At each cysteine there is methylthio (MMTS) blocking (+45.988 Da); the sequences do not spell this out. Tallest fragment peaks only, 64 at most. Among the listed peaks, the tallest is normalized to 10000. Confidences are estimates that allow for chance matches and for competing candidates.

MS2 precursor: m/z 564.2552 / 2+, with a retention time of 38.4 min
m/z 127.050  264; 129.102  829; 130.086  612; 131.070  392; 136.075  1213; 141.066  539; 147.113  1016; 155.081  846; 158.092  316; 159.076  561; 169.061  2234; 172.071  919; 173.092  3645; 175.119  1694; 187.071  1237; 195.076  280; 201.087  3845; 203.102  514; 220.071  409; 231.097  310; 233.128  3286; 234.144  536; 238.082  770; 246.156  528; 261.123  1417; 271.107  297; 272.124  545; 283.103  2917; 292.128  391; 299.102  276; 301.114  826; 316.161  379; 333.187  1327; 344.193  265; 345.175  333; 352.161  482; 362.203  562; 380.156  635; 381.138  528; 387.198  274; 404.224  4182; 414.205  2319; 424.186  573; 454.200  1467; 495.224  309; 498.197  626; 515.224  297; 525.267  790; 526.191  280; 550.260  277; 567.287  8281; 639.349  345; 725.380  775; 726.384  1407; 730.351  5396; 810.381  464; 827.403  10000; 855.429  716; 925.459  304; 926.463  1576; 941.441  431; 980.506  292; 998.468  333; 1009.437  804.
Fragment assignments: 827.403 [y(7)] | 567.287 [y(5)] | 730.351 [y(6)] | 404.224 [y(4)] | 233.128 [internal PY-28] | 283.103 [b(3)-18] | 414.205 [y(7)^2] | 169.061 [b(2)-18] | 175.119 [y(1)] | 261.123 [internal PY] | 333.187 [y(3)] | 187.071 [b(2)] | 136.075 [imm Y] | 172.071 [internal GN] | 301.114 [b(3)] | 380.156 [b(4)-18] | 424.186 [internal PYY] | 159.076 [a(2)] | 246.156 [y(2)] | 381.138 [b(4)-17] | 810.381 [y(7)-17] | 941.441 [y(8)] | 316.161 [y(3)-17] | 998.468 [y(9)] | 158.092 [y(1)-17] | 495.224 [internal PYYA] | 550.260 [y(5)-17] | 387.198 [y(4)-17]
Sequence: EGNPYYASAR
ID confidence: probable, 90%
Modified residues: none
Molecular formula: C49H70N14O17
Monoisotopic mass: 1126.5043 Da
Precursor error: -7.5 ppm
Share of listed intensity explained: 66%
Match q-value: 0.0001
Observed mass: 1126.496 Da
Probably mixed in: AEAESLYQSK, charge 2, m/z 563.28; its peaks: 147.113 [y(1)] | 201.087 [b(2)] | 234.144 [y(2)] | 272.124 [b(3)] | 362.203 [y(3)] | 525.267 [y(4)] | 725.380 [y(6)] | 925.459 [y(8)]

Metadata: Taxon: Marchantia polymorpha. The digestion used trypsin. Fragment spectra were generated by HCD and measured on Orbitrap Exploris 480.